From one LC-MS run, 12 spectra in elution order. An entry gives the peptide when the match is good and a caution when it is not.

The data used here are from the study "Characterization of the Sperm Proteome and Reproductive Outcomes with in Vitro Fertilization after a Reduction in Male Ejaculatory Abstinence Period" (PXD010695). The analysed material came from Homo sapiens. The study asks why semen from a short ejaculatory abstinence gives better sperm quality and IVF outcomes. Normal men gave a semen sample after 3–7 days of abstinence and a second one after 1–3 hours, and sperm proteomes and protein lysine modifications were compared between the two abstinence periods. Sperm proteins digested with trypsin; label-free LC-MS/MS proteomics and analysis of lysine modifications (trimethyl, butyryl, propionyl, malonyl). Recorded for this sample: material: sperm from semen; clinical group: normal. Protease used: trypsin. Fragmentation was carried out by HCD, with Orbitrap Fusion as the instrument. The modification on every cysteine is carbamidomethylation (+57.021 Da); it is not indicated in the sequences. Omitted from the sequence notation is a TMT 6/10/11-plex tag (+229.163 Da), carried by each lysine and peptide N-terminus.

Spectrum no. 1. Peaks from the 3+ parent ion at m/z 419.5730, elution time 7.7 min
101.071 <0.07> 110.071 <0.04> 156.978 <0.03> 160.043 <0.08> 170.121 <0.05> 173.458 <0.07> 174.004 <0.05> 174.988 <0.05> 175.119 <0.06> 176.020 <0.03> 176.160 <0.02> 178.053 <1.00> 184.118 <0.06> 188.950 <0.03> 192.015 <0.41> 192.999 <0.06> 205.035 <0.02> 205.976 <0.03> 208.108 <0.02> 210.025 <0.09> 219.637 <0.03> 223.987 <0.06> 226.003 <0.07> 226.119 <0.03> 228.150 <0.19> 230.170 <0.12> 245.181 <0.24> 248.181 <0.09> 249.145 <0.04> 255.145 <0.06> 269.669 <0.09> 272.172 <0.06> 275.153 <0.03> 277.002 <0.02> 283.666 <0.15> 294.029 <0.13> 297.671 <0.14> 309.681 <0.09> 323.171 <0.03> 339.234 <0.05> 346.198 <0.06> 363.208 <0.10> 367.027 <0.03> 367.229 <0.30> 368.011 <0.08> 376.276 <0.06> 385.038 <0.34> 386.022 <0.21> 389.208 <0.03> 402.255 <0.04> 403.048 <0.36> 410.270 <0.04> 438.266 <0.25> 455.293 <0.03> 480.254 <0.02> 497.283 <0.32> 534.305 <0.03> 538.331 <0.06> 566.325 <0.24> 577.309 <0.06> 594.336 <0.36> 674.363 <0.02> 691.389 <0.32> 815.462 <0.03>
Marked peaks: no ion series assigned
What it could be: unidentified

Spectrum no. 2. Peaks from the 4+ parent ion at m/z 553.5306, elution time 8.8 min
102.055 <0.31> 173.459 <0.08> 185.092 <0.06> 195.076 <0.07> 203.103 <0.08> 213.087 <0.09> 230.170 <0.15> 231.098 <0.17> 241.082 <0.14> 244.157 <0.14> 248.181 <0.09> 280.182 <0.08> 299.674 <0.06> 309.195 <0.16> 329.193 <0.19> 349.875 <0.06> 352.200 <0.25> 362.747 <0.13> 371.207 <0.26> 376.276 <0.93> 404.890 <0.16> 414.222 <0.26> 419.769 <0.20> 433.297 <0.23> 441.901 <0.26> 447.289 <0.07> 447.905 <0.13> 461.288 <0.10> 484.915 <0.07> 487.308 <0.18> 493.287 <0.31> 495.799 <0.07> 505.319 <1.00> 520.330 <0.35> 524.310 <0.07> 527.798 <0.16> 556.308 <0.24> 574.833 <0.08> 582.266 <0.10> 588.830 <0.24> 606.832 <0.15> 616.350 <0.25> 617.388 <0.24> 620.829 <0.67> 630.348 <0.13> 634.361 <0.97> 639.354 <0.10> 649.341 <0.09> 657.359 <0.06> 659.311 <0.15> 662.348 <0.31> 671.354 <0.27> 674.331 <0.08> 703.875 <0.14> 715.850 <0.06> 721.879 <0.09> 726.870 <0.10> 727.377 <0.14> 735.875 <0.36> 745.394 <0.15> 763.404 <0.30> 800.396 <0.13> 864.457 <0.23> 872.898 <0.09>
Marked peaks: no ion series assigned
What it could be: not identified

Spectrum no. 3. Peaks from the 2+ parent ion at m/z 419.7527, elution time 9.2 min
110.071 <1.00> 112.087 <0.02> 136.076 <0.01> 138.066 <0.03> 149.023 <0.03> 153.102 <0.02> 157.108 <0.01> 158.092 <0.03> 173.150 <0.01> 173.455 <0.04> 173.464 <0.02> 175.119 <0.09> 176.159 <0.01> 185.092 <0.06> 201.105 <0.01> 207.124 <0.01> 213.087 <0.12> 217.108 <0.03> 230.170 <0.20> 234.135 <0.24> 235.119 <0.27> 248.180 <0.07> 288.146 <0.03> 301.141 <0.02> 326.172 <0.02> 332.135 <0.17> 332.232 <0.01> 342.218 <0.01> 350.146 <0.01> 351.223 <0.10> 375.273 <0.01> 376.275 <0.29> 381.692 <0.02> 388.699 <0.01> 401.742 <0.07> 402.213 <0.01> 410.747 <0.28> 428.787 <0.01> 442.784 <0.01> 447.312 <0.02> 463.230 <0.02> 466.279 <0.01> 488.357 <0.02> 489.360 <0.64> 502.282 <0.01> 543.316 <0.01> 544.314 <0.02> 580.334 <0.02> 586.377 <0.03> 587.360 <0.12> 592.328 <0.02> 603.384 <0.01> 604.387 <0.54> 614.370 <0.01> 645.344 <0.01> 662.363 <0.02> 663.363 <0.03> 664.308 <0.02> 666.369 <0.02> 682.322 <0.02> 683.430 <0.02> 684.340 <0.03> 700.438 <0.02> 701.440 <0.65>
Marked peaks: no ion series assigned
What it could be: unknown

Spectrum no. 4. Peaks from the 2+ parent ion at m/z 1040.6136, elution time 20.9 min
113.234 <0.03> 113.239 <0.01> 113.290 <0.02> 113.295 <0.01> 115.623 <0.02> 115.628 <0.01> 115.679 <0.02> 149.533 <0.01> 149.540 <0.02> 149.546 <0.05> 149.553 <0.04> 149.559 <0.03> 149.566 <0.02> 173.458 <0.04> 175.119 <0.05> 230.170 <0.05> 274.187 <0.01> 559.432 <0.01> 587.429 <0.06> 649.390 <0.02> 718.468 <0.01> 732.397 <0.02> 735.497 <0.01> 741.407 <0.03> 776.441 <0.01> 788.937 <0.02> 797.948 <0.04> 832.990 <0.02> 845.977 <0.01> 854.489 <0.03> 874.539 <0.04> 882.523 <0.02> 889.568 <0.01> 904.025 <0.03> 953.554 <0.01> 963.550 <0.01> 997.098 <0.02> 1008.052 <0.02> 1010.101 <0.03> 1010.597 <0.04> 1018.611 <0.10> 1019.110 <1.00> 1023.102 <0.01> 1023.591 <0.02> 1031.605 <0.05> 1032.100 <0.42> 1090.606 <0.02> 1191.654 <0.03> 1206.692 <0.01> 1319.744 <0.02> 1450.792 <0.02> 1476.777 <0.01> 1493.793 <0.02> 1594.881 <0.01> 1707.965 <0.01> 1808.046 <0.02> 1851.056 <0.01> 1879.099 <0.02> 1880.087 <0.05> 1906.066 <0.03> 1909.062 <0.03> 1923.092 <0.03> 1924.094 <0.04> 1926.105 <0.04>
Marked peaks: no ion series assigned
What it could be: unassigned

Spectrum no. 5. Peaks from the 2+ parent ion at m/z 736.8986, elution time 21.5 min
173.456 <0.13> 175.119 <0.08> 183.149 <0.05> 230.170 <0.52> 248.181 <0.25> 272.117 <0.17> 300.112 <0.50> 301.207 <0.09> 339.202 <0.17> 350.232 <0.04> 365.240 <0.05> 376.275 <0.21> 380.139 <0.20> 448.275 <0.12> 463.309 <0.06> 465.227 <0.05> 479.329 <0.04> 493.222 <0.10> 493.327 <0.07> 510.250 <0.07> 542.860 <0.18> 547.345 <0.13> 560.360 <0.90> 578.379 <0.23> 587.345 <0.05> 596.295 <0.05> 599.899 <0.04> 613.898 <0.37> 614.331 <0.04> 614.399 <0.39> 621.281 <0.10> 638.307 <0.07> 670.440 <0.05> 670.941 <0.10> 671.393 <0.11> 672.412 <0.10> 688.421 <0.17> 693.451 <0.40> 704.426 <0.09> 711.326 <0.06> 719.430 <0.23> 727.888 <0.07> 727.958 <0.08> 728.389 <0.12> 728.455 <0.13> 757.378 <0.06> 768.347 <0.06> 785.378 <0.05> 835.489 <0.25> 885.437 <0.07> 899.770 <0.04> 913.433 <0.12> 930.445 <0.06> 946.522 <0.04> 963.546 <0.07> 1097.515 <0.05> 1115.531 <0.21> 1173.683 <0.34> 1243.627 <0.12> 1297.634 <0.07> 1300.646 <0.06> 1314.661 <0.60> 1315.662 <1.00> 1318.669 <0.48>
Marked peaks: no ion series assigned
What it could be: not identified

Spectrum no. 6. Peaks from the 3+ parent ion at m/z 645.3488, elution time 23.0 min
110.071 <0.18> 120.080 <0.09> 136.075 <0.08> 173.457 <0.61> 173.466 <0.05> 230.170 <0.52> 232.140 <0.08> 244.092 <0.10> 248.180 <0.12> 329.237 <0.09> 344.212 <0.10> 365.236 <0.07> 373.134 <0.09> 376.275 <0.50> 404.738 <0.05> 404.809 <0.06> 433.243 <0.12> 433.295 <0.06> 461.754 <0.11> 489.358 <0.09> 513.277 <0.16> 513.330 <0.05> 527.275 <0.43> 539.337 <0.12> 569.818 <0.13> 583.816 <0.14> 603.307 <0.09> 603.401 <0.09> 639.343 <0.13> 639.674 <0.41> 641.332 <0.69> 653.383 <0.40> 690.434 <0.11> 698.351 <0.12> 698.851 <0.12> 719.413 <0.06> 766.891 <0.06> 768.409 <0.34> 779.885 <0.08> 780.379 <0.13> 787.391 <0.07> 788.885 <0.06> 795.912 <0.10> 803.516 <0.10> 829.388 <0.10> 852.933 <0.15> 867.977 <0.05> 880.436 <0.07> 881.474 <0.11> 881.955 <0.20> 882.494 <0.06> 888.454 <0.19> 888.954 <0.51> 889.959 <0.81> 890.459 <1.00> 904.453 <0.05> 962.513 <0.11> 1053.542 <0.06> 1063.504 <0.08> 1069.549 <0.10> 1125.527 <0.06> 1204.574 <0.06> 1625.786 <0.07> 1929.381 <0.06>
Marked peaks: no ion series assigned
What it could be: unassigned

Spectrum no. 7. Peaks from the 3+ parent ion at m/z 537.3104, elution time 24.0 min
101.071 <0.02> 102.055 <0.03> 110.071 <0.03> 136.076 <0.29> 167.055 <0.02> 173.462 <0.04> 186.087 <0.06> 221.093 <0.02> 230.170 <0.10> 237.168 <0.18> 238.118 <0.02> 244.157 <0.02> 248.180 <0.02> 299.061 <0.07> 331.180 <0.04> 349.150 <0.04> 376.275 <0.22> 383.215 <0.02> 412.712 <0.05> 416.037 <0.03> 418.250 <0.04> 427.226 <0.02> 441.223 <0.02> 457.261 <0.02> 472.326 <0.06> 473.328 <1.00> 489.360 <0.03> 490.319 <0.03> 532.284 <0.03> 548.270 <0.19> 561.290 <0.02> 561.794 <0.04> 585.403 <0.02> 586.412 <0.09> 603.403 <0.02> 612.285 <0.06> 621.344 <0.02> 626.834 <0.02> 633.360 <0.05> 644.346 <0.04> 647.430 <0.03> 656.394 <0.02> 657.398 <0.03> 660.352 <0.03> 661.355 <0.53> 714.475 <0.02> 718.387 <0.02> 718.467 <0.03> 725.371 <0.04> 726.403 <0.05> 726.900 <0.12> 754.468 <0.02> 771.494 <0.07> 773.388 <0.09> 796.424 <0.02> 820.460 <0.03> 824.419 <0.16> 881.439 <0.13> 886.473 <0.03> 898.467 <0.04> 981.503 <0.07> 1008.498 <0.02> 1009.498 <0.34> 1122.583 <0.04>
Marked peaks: no ion series assigned
What it could be: no peptide assigned

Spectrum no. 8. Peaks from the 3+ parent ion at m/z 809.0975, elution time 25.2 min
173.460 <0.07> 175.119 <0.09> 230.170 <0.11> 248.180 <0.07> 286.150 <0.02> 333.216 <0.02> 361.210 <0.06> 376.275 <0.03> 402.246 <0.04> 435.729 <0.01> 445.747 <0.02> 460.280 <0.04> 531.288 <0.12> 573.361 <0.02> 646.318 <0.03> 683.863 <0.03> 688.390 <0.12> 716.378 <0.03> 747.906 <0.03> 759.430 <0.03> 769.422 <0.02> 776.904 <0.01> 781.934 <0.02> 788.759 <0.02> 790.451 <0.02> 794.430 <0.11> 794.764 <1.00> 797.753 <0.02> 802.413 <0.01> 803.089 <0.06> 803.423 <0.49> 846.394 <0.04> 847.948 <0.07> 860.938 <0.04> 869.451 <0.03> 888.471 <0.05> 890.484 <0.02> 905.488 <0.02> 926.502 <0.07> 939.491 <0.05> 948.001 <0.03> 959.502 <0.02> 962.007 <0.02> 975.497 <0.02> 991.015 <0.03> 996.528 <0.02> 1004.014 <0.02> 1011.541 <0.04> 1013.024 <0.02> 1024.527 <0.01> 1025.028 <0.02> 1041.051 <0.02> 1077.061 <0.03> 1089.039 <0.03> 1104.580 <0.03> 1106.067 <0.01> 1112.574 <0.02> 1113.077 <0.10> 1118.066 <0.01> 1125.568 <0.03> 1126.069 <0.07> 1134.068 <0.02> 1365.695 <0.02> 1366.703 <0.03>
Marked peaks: no ion series assigned
What it could be: unknown

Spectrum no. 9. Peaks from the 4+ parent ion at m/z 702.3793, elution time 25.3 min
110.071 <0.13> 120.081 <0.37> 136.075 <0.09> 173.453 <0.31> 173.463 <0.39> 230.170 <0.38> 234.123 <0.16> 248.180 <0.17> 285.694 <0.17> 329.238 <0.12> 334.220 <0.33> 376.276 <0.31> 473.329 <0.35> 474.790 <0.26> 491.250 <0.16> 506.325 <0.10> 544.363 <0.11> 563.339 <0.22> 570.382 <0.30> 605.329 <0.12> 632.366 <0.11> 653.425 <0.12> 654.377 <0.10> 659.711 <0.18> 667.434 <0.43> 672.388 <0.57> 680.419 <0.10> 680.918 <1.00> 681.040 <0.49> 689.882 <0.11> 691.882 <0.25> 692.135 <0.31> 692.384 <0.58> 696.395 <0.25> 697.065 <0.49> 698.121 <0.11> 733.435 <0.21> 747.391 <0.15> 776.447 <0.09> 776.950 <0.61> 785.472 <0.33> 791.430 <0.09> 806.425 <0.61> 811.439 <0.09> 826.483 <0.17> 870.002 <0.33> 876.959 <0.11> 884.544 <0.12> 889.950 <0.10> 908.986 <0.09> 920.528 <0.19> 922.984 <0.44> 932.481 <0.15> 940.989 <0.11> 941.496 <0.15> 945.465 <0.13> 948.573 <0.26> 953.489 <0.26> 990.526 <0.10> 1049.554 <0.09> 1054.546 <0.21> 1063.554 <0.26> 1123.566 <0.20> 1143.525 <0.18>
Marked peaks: no ion series assigned
What it could be: unidentified

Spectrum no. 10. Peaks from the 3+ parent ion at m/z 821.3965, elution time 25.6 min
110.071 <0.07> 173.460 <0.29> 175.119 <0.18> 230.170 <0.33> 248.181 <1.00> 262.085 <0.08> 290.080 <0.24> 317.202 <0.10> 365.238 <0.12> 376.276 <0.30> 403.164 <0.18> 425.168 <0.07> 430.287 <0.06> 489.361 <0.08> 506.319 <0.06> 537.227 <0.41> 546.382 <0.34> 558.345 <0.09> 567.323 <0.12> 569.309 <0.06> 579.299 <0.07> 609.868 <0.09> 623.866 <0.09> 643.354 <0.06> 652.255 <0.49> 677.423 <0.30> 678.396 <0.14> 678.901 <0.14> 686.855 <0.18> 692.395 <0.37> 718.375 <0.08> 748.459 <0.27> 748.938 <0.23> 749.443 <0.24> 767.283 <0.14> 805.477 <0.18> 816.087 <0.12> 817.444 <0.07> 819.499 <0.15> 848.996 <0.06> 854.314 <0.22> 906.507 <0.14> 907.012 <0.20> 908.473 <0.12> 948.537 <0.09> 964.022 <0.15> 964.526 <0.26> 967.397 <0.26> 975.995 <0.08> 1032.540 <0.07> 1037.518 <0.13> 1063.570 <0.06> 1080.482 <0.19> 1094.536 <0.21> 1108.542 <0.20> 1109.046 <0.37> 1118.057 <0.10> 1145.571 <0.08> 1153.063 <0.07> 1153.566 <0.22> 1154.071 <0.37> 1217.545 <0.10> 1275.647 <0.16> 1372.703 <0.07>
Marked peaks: no ion series assigned
What it could be: not identified

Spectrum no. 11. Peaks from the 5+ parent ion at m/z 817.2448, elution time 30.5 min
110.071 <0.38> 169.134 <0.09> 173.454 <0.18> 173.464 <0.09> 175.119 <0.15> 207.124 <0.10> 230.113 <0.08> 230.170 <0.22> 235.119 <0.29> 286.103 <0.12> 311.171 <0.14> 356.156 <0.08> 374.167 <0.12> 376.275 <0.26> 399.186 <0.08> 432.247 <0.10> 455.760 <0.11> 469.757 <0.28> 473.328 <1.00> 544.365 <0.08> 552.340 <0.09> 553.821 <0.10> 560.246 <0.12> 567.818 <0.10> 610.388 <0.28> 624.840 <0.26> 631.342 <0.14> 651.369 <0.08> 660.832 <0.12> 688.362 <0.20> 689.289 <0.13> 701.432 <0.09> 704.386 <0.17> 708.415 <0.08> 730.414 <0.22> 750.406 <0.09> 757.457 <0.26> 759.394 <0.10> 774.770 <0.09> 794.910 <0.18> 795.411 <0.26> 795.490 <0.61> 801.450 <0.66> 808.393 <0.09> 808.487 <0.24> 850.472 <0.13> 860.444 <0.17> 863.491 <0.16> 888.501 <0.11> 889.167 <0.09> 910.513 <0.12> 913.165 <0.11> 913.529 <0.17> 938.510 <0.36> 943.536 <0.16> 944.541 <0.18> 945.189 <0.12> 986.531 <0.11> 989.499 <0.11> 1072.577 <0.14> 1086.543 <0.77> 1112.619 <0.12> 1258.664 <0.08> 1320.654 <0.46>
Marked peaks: no ion series assigned
What it could be: unidentified

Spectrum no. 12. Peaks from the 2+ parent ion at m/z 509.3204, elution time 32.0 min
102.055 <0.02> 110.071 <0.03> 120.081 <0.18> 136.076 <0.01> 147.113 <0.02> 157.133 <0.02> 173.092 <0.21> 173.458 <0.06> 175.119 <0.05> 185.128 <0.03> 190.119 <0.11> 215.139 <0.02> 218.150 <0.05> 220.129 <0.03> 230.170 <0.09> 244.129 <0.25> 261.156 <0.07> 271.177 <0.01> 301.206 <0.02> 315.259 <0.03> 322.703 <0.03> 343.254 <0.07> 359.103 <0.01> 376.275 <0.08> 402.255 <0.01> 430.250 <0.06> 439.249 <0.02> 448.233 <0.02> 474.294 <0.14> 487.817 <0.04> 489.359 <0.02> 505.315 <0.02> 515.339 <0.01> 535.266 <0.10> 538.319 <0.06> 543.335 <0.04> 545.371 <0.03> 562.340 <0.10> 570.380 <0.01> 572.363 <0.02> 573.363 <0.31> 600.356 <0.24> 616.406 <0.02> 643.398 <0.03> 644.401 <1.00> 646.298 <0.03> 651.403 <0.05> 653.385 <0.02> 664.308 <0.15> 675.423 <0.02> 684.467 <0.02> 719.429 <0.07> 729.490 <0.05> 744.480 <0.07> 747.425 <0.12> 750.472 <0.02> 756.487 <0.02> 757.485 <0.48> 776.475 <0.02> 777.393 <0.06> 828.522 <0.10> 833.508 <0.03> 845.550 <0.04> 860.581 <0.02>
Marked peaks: no ion series assigned
What it could be: unassigned
Some peaks fit a peptide that may have been co-isolated: AELGFLESCLR (3+), giving y1 (175.119) | b2 (430.250) | y3 (448.233) | y4 (535.266) | b3 (543.335) | b4 (600.356) | y5 (664.308) | b5 (747.425) | y6 (777.393)